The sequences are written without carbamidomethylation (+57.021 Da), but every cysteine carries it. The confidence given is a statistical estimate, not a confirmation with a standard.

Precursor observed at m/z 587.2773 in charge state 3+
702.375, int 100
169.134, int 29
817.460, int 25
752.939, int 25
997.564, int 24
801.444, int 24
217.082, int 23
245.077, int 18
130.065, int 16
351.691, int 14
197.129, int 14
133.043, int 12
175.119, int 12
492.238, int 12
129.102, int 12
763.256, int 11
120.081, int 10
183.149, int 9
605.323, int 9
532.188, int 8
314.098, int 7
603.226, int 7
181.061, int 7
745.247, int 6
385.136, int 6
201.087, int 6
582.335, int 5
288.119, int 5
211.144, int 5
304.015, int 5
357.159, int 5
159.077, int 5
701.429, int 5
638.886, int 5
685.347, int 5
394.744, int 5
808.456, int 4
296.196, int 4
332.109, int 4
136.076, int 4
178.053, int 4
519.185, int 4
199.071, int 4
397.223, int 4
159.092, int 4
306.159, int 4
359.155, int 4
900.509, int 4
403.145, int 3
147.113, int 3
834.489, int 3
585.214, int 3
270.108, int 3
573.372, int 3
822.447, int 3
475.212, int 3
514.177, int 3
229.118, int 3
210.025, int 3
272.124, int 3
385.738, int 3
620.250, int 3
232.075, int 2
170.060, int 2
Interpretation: DESAEACPVVPLWMR [0.99]
Theoretical neutral mass: 1758.8069 Da; Precursor mass error: +1.8 ppm; Share of listed intensity explained: 72%
Assigned peaks:
- y5, 702.38
- int. PV-CO, 169.13
- y8, 997.56
- y6, 801.44
- a2, 217.08
- b2, 245.08
- y5²⁺, 351.69
- int. PV, 197.13
- C(cam) immonium, 133.04
- y1, 175.12
- y3, 492.24
- b7, 763.26
- int. PL-CO, 183.15
- y4, 605.32
- b5, 532.19
- b3-H2O, 314.10
- b6, 603.23
- b7-H2O, 745.25
- b4-H2O, 385.14
- int. AE, 201.09
- int. ESA, 288.12
- int. PL, 211.14
- int. CPV, 357.16
- int. SA, 159.08
- y5-NH3, 685.35
- int. PVV, 296.20
- b3, 332.11
- int. PLW, 397.22
- W immonium, 159.09
- y2, 306.16
- int. SAEA, 359.16
- y7, 900.51
- b4, 403.15
- b6-H2O, 585.21
- int. ESA-H2O, 270.11
- y3-NH3, 475.21
- b5-H2O, 514.18
- int. AEA, 272.12
- int. AC, 232.08

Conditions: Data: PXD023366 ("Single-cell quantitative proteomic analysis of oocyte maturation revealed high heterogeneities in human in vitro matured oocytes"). Derived from Homo sapiens. The proteins were cleaved with trypsin. Spectra were recorded on Q Exactive HF using HCD fragmentation.